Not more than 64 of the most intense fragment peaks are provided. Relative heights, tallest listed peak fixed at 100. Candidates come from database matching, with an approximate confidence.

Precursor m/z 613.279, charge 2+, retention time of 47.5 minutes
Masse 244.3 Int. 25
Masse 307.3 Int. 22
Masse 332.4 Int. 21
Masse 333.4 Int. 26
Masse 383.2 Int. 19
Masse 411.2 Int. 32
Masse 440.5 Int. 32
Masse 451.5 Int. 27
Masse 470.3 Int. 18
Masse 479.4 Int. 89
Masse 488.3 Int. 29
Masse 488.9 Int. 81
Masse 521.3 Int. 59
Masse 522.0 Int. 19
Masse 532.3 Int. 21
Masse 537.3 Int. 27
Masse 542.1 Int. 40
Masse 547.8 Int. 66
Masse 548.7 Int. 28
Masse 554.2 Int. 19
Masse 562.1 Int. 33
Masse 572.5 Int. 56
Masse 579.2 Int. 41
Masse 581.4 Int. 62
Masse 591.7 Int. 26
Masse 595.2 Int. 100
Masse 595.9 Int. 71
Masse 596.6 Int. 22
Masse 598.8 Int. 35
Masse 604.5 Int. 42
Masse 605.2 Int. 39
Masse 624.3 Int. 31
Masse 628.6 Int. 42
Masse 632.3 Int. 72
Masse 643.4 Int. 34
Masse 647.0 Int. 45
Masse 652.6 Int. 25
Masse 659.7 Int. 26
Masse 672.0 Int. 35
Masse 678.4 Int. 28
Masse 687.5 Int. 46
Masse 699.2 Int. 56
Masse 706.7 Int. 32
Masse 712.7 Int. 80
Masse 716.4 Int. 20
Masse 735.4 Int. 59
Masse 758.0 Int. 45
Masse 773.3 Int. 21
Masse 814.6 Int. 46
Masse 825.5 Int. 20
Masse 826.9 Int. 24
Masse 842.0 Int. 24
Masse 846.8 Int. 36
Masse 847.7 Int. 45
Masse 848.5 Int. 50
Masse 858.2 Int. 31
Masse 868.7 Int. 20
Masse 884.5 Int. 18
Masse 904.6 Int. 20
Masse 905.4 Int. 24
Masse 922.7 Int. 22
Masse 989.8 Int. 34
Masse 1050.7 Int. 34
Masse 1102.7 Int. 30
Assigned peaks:
579.2: y4
521.3: y8++
647.0: b6
383.2: b4-H2O
604.5: parent-H2O++
Plausible peptides:
1. [Acetyl]-AATDFVQEM[Oxidation]R, fairly confident
Mods: acetylation on the N-terminus and oxidation on M9
Chemical formula: C51H80N14O19S
Calculated mass: 1224.5445 Da
Intensity explained: 9%
Bonds covered: 2 of 9
Protein match: Small integral membrane protein 5 (SMIM5, Q71RC9)
Taxon: Homo sapiens
Order not fixed by the main ion series: A1-A2, T3-V6, Q7-R10

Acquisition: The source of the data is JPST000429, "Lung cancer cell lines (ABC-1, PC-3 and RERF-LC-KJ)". The sample under study is from Homo sapiens. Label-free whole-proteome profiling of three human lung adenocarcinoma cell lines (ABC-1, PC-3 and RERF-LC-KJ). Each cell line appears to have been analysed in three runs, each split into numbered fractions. Sample conditions: strain: RERF-LC-KJ; material: cells; health: lung adenocarcinoma. Digestion: trypsin. Fragment spectra were generated by CID and measured on LTQ Orbitrap. MS2 resolution: low (0.5 m/z tolerance).